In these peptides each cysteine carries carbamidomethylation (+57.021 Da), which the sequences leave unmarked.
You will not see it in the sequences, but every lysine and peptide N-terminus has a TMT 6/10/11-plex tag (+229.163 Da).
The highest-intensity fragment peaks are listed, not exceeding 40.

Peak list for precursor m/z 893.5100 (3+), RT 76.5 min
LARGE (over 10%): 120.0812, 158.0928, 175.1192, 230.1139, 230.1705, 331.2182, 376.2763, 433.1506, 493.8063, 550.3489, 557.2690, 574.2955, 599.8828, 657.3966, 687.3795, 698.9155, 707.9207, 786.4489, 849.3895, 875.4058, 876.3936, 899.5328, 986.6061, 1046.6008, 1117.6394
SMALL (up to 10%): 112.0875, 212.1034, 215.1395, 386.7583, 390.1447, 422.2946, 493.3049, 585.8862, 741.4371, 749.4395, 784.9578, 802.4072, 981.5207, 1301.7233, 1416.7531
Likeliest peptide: KGQVDLVDTM(ox)AFLVIPNSTR
Confidence: 99%
Modifications: oxidation on M10
Calculated mass: 2677.4879 Da
Precursor mass error: +7.6 ppm
Explained intensity: 74%
Cleavages seen: 13 of 19
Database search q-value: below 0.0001
Taxon: Mus musculus
Stretches of unproven order: K1-Q3, V4-D5, P16-T19
Identified fragments:
112.09: Imm-R-NH3
120.08: Imm-F
158.09: y1-NH3
175.12: y1
212.10: int PN
230.17: whole tag
386.76: b3++
493.81: b5++
550.35: b6++
557.27: y5-NH3
574.30: y5
599.88: b7++
657.40: b8++
687.38: y6
698.92: b9-H2O++
707.92: b9++
786.45: y7
899.53: y8
986.61: b5
1046.60: y9
1117.64: y10
1301.72: y12-CH4SO
1416.75: y13-CH4SO

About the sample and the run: The analysed material came from Mus musculus. Sample conditions: material: skeletal muscle. Proteolytic enzyme: trypsin. These spectra were measured on Q Exactive HF.